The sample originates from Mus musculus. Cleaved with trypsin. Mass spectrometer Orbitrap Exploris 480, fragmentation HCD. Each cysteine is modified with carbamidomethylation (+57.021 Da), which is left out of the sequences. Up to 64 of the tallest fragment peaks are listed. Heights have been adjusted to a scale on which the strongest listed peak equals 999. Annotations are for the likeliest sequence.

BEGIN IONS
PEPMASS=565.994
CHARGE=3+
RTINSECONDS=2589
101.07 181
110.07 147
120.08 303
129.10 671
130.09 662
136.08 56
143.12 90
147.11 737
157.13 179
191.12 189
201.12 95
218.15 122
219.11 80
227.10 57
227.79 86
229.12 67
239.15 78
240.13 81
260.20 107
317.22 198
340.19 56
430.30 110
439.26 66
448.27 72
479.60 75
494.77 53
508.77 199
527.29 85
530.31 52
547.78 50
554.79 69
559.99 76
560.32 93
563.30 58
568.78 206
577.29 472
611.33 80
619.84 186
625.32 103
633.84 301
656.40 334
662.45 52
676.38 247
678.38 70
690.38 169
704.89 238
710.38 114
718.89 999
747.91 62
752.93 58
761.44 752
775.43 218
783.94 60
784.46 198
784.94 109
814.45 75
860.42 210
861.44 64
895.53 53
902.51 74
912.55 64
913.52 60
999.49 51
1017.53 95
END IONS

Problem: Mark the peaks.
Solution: 147.11 (y1), 260.20 (y2), 317.22 (y3), 430.30 (y4), 678.38 (y12 2+), 527.29 (b5), 860.42 (b8), 508.77 (b9 2+), 577.29 (b10 2+), 633.84 (b11 2+), 690.38 (b12 2+), 718.89 (b13 2+), 775.43 (b14 2+), 129.10 (y1-H2O), 130.09 (y1-NH3), 747.91 (y13-NH3 2+), 191.12 (b4-NH3 2+), 999.49 (b9-NH3), 568.78 (b10-NH3 2+), 625.32 (b11-NH3 2+), 710.38 (b13-NH3 2+), 157.13 (a2), 559.99 (p-H2O 3+), 560.32 (p-NH3 3+), 219.11 (int(AF)), 110.07 (H immonium), 120.08 (F immonium)

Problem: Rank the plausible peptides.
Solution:
1. AIRGEAFDRHLLGLK, 99%

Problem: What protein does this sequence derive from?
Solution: Carnitine O-acetyltransferase (Crat, P47934), residues 510 to 524.

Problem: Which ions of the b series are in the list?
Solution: b5, b8, b9, b10, b11, b12, b13 and b14.